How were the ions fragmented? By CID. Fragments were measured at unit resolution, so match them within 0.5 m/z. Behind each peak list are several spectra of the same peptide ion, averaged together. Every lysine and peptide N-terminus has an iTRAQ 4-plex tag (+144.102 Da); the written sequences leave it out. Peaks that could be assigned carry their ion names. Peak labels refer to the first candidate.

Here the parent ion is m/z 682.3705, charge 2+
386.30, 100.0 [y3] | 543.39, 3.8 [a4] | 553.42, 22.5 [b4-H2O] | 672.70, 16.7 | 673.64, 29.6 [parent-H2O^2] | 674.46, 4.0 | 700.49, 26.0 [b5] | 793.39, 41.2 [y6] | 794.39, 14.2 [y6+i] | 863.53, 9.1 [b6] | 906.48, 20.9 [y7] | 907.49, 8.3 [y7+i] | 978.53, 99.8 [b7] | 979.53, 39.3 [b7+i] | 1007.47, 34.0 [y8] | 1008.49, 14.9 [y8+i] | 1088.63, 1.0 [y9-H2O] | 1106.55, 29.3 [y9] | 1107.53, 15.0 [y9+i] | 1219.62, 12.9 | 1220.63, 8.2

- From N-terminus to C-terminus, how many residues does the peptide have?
  It contains 10 residues.

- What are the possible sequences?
  IVTIEYDPNR
Confidence: confident
Other candidates: none found